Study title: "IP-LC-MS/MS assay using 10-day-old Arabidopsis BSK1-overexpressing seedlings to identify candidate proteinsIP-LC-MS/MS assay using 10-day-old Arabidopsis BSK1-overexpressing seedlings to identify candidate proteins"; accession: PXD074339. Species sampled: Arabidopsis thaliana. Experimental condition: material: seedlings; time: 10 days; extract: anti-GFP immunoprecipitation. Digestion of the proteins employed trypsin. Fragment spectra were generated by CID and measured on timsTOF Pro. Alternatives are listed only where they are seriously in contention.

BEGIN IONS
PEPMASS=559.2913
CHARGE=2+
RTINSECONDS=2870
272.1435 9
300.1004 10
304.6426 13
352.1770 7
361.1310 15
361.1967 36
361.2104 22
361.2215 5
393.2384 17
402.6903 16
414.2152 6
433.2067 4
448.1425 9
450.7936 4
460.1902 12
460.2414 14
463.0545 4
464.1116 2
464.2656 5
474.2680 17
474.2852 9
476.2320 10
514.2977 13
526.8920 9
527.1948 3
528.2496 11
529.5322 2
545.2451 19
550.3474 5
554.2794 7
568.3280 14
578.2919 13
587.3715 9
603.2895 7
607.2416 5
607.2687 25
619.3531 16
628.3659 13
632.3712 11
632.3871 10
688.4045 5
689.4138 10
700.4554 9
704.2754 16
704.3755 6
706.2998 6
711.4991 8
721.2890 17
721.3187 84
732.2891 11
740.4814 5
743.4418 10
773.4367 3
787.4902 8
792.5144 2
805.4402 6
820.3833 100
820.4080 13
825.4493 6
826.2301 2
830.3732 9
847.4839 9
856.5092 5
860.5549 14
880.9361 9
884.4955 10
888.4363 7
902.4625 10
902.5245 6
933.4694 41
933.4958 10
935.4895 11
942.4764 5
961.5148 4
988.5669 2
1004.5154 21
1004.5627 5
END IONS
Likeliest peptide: LAIVNMDWR 99%
Modifications: none
Calculated monoisotopic mass: 1116.5750 Da
Explained intensity: 37%
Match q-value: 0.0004
Order not shown by the fragments: W8-R9
Explained peaks:
361.1967	y2
476.2320	y3
607.2687	y4
721.3187	y5
820.3833	y6
933.4694	y7
1004.5154	y8
704.2754	y5-NH3
460.1902	int VNMD